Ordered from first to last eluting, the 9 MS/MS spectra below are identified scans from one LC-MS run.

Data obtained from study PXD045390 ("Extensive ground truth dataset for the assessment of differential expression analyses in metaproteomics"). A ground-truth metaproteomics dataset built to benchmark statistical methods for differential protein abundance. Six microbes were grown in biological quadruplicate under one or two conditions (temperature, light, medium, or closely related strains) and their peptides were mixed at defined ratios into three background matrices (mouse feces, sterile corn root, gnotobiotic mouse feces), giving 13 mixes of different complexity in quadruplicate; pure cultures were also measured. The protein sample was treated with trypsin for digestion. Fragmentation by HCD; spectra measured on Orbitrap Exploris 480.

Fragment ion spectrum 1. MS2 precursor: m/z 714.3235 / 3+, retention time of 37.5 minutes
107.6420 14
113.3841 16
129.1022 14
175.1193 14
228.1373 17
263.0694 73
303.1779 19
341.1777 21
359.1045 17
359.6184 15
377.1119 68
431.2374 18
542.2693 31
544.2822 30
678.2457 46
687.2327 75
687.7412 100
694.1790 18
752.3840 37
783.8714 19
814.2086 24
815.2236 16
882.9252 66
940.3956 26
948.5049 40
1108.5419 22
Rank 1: M[Oxidation]DNPTDSAGKC[Carbamidomethyl]PVAHGNTPR, probable
Marked peaks:
175.1193 y1
263.0694 b2
341.1777 y6^2
359.1045 b3-18
377.1119 b3
544.2822 y5
752.3840 y7
783.8714 y15^2
882.9252 y17^2
948.5049 y9
1108.5419 y10

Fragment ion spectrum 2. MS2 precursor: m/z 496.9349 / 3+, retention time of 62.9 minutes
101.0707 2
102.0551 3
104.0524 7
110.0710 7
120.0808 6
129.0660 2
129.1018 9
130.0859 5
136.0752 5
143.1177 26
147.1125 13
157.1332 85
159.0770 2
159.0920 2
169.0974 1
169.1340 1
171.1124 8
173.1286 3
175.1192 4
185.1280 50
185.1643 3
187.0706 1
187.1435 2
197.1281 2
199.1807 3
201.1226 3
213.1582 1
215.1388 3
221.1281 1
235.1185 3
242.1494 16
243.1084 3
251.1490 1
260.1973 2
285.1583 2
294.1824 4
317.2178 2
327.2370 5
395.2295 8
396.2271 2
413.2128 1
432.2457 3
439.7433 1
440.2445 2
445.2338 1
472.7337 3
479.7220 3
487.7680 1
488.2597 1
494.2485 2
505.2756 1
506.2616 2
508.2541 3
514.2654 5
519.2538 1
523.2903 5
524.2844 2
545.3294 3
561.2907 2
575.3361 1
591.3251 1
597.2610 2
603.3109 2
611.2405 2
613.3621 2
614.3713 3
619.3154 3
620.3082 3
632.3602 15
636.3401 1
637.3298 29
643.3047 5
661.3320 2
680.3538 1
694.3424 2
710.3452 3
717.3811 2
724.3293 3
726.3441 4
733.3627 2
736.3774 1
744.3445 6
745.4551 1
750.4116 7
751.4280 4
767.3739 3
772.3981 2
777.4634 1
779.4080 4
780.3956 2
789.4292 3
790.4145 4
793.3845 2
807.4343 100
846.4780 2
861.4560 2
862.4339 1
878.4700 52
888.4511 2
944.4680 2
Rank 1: KAQADETLSLDGIK, probable
Marked peaks:
101.0707 imm(Q)
102.0551 imm(E)
129.1018 y1-18
130.0859 y1-17
147.1125 y1
260.1973 y2
317.2178 y3
432.2457 y4
472.7337 b9^2
514.2654 b5
545.3294 y5
632.3602 y6
643.3047 b6
726.3441 b7-18
744.3445 b7
944.4680 b9
Probable co-eluting peptide: LAGLNQTFK (2+, m/z 496.28): b2 185.1280, b3 242.1494, y2 294.1824, y3 395.2295, y4 523.2903, y5 637.3298, y6 750.4116, y7 807.4343, y8 878.4700

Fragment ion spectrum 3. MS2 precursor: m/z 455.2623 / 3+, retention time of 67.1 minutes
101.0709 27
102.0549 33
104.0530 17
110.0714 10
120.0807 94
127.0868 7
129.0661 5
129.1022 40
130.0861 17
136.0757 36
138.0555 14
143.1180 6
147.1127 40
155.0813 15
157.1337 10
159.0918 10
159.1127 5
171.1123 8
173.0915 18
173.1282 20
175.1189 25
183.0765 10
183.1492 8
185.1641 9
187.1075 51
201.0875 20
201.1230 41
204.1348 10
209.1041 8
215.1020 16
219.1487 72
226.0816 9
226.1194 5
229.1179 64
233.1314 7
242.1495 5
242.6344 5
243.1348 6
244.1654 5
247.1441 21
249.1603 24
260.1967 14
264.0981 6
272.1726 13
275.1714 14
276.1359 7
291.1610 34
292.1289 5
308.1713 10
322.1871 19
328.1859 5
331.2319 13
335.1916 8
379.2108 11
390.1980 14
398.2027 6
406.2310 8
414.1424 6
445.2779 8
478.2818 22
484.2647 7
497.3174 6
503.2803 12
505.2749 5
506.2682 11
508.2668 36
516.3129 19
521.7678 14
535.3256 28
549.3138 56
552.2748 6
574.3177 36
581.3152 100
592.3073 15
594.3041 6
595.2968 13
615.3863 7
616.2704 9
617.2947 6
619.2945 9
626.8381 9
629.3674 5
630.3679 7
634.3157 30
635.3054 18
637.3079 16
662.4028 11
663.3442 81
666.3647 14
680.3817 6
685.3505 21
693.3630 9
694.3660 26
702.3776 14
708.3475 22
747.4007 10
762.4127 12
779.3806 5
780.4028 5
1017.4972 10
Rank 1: AHVAVALQALDAGK, secure
Marked peaks:
101.0709 imm(Q)
110.0714 imm(H)
129.1022 y1-18
130.0861 y1-17
147.1127 y1
187.1075 y2-17
204.1348 y2
209.1041 b2
242.1495 int. AVA
243.1348 y5-18^2
275.1714 y3
308.1713 b3
379.2108 b4
390.1980 y4
478.2818 b5
503.2803 y5
549.3138 b6
574.3177 y6
662.4028 b7
685.3505 y7-17
702.3776 y7
Probable co-eluting peptide: EAAEWFR (2+, m/z 454.72): y1 175.1189, b2 201.0875, y2 322.1871, y3 508.2668, y4 637.3079, y5 708.3475, y6 779.3806

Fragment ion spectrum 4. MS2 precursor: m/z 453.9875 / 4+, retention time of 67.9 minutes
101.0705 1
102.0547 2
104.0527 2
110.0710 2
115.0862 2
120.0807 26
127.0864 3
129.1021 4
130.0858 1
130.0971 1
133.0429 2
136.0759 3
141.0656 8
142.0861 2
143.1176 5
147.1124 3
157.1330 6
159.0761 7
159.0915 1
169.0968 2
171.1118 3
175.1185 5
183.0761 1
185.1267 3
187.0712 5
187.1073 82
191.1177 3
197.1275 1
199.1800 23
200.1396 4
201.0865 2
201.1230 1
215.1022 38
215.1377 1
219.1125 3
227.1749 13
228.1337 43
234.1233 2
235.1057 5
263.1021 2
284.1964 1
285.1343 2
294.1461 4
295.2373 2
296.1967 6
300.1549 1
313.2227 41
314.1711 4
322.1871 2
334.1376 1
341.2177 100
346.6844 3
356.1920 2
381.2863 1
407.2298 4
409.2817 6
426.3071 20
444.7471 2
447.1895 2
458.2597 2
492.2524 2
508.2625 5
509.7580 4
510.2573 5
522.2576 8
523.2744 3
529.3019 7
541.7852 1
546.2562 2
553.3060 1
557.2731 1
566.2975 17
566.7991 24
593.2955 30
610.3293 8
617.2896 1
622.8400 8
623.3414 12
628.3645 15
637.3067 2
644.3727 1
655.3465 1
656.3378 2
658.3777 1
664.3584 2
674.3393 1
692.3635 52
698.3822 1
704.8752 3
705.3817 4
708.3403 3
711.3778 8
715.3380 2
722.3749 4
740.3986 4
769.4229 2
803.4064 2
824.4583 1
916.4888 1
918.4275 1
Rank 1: ADFAVDRDVLTGSYKR, probable
Marked peaks:
120.0807 imm(F)
136.0759 imm(Y)
159.0761 a2
175.1185 y1
187.0712 b2
334.1376 b3
356.1920 y6^2
553.3060 y4
593.2955 y5-17
610.3293 y5
655.3465 y11^2
704.8752 y12^2
705.3817 y12^2 13C
711.3778 y6
740.3986 y13^2
824.4583 y7

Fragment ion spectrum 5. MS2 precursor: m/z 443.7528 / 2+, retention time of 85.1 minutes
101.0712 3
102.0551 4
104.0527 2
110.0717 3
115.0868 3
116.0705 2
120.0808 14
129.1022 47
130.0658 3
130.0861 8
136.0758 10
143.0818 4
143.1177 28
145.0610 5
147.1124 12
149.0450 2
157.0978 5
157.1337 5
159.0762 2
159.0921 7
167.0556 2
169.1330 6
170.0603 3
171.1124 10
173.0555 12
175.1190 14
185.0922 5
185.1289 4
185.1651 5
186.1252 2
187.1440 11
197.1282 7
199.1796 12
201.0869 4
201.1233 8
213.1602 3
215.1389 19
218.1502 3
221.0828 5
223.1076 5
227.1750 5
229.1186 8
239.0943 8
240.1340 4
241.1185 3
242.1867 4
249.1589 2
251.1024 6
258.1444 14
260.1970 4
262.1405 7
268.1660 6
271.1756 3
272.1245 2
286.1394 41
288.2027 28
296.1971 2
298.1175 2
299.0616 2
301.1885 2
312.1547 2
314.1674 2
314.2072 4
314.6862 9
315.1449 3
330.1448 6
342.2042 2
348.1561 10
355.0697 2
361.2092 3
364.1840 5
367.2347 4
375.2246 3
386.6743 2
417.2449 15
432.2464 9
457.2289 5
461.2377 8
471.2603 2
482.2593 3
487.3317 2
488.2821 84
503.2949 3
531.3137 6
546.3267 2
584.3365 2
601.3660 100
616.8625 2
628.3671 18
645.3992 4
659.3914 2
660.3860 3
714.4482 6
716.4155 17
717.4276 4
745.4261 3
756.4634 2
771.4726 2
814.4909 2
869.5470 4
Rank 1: DGLLAEIR, secure
Marked peaks:
102.0551 imm(E)
145.0610 a2
173.0555 b2
175.1190 y1
258.1444 a3
271.1756 y2-17
286.1394 b3
288.2027 y2
301.1885 y5^2
417.2449 y3
471.2603 y4-17
488.2821 y4
584.3365 y5-17
601.3660 y5
714.4482 y6
771.4726 y7

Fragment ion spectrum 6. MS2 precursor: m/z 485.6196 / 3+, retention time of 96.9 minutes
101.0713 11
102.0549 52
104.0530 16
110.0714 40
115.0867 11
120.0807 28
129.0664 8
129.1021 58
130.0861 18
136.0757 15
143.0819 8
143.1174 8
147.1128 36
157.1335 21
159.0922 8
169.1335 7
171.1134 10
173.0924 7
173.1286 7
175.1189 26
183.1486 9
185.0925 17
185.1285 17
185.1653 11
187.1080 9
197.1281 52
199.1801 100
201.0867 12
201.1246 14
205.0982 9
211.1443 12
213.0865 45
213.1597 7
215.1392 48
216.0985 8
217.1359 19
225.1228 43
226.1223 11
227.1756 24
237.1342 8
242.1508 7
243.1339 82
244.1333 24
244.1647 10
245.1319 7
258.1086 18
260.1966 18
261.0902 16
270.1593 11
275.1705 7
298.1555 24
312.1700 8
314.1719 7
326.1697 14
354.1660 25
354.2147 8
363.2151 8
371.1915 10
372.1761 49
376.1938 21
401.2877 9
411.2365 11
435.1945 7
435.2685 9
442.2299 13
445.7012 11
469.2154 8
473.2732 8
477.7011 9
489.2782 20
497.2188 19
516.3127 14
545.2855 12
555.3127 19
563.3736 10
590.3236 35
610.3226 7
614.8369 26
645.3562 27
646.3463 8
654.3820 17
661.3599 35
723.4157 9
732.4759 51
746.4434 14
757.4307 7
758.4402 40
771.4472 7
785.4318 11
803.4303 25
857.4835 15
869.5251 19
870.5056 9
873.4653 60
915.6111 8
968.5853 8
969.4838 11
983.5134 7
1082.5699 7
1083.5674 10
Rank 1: LLMEVHPIYVLK, secure
Marked peaks:
102.0549 imm(E)
104.0530 imm(M)
110.0714 imm(H)
129.1021 y1-18
130.0861 y1-17
136.0757 imm(Y)
147.1128 y1
199.1801 a2
227.1756 b2
260.1966 y2
435.2685 y7^2
473.2732 int. PIYV
497.2188 int. MEVH
614.8369 y10^2
732.4759 y6
869.5251 y7
968.5853 y8
Probable co-eluting peptide: IADAALVAAATLSNR (3+, m/z 486.27): y1 175.1189, b2 185.1285, b4 371.1915, y3 376.1938, b5 442.2299, y4 489.2782, b6 555.3127, y5 590.3236, b7 654.3820, y6 661.3599

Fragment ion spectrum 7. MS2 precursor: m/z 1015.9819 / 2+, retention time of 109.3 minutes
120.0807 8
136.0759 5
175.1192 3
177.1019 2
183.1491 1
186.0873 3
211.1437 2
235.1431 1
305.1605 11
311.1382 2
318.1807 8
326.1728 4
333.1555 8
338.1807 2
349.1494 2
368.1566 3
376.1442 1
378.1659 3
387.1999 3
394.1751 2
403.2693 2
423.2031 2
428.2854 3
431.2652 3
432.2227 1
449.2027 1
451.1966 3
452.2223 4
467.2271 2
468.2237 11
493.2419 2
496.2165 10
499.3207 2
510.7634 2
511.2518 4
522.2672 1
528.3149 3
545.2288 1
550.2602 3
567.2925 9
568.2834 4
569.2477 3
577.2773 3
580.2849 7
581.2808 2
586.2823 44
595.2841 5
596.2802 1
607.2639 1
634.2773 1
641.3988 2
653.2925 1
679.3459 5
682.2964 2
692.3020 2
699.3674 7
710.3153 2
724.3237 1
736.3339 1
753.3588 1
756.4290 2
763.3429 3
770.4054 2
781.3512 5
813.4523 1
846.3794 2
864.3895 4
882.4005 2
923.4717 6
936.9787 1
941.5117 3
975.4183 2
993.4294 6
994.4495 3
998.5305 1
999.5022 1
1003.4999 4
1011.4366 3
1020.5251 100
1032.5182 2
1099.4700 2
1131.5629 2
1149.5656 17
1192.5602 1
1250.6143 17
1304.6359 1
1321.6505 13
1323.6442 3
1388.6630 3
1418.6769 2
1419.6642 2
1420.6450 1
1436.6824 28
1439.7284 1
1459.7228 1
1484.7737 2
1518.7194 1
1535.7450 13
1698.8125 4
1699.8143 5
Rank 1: GAGFYVDATEPPFVQNYR, secure
Marked peaks:
120.0807 imm(F)
136.0759 imm(Y)
175.1192 y1
186.0873 b3
305.1605 a4
311.1382 int. FY
333.1555 b4
338.1807 y2
368.1566 int. GFY
378.1659 int. YVD
449.2027 int. YVDA
452.2223 y3
467.2271 int. GFYV
468.2237 a5
496.2165 b5
567.2925 a6
577.2773 b6-18
580.2849 y4
595.2841 b6
679.3459 y5
692.3020 b7-18
710.3153 b7
753.3588 a8
763.3429 b8-18
781.3512 b8
864.3895 b9-18
882.4005 b9
923.4717 y7
993.4294 b10-18
1003.4999 y8-17
1011.4366 b10
1020.5251 y8
1131.5629 y9-18
1149.5656 y9
1250.6143 y10
1304.6359 y11-17
1321.6505 y11
1418.6769 y12-18
1419.6642 y12-17
1436.6824 y12
1518.7194 y13-17
1535.7450 y13
1698.8125 y14
1699.8143 y14 13C

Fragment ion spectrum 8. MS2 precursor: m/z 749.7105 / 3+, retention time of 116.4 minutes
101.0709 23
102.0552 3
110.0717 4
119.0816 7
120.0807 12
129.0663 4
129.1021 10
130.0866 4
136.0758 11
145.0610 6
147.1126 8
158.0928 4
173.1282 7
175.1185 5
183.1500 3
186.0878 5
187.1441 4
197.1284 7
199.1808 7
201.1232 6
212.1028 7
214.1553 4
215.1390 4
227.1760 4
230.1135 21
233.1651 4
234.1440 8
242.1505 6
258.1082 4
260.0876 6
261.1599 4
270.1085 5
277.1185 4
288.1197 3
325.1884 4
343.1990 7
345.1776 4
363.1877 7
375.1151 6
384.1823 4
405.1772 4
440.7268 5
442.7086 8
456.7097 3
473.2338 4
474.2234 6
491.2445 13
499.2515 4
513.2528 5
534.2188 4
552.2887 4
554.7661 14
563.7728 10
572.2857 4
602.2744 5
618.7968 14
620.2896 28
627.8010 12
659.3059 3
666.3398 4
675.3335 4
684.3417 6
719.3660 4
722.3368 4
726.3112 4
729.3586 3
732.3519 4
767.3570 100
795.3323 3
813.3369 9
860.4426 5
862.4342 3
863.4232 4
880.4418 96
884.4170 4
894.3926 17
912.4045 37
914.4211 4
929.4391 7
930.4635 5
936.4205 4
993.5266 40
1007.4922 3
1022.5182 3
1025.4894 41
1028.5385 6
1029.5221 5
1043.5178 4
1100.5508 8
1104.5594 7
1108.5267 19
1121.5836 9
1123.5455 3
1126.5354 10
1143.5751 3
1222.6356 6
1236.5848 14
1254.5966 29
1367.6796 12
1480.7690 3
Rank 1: SGDDITHSVLTQIIFEQESK, secure
Marked peaks:
101.0709 imm(Q)
102.0552 imm(E)
110.0717 imm(H)
120.0807 imm(F)
129.1021 y1-18
130.0866 y1-17
145.0610 b2
147.1126 y1
187.1441 int. IT-28
197.1284 int. IT-18
199.1808 int. II-28
212.1028 int. TQ-18
214.1553 int. QI-28
215.1390 int. IT
227.1760 int. II
230.1135 int. TQ
233.1651 int. IF-28
234.1440 y2
242.1505 int. QI
258.1082 int. EQ
260.0876 b3
261.1599 int. IF
277.1185 int. FE
325.1884 int. LTQ-18
343.1990 int. LTQ
345.1776 y3-18
363.1877 y3
375.1151 b4
384.1823 y6^2
405.1772 int. FEQ
440.7268 y7^2
456.7097 b9^2
473.2338 y4-18
474.2234 y4-17
491.2445 y4
513.2528 b10^2
534.2188 int. FEQE
552.2887 y9-18^2
554.7661 b11-18^2
563.7728 b11^2
602.2744 y5-18
618.7968 b12-18^2
620.2896 y5
627.8010 b12^2
675.3335 b13-18^2
684.3417 b13^2
726.3112 b7
767.3570 y6
795.3323 b8-18
813.3369 b8
862.4342 y7-18
863.4232 y7-17
880.4418 y7
884.4170 a9
894.3926 b9-18
912.4045 b9
993.5266 y8
1007.4922 b18^2
1025.4894 b10
1043.5178 y18-17^2
1104.5594 y9-17
1108.5267 b11-18
1121.5836 y9
1126.5354 b11
1222.6356 y10
1236.5848 b12-18
1254.5966 b12
1367.6796 b13
1480.7690 b14

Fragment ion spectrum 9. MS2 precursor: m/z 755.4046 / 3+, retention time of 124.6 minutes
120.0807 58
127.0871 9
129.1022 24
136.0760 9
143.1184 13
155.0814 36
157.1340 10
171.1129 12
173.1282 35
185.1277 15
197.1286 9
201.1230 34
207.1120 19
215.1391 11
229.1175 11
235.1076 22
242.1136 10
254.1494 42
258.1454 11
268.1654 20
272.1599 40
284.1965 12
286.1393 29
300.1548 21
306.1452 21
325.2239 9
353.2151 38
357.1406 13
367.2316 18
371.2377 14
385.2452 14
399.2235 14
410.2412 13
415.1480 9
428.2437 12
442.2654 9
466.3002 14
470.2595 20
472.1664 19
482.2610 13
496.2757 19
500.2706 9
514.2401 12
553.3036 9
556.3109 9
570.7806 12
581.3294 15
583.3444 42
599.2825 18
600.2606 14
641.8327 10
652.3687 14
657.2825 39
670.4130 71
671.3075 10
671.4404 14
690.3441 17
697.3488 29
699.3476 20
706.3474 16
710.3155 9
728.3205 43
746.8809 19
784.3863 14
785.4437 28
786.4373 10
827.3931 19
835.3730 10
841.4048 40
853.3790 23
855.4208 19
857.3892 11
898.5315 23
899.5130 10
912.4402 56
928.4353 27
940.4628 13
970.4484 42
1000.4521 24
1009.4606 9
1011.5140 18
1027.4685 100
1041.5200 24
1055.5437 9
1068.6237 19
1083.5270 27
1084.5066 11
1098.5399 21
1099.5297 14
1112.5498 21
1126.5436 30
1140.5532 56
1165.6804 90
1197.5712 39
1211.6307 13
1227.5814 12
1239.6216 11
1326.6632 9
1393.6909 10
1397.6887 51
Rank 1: AYAAAGGSGFFVPGLIDPALIEK, probable
Marked peaks:
120.0807 imm(F)
129.1022 y1-18
136.0760 imm(Y)
207.1120 a2
235.1076 b2
254.1494 int. VPG
258.1454 y2-18
268.1654 int. PGL
284.1965 int. GLI
306.1452 b3
367.2316 int. VPGL
399.2235 int. GLID
496.2757 int. PGLID
583.3444 y11^2
670.4130 y6
785.4437 y7
835.3730 b10-18
853.3790 b10
898.5315 y8
1000.4521 b11
1068.6237 y10
1099.5297 b12
1165.6804 y11